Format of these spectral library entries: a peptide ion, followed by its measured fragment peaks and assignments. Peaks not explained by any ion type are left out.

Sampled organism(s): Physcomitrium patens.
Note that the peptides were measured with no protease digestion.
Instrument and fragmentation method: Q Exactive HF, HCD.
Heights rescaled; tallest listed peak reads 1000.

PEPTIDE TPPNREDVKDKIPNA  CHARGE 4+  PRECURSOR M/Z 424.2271
171.113 (688) [a2];
187.072 (65) [y2-NH3];
199.108 (228) [b2];
204.098 (108) [y2];
284.124 (168) [y3-NH3];
301.151 (522) [y3];
393.229 (112) [y7++];
434.252 (78) [y8-NH3++];
442.764 (247) [y8++];
485.305 (93) [internal KDKI];
499.267 (210) [y13+++];
499.602 (276) [y13+++ iso1];
531.618 (234) [y14+++];
612.274 (1000) [internal PNRED];
657.358 (198) [y6];
709.326 (176) [internal PPNRED];
711.341 (131) [internal PNREDV];
739.884 (82) [y13-NH3++];
748.397 (145) [y13++];
785.450 (80) [y7]
Estimated probability: 0.99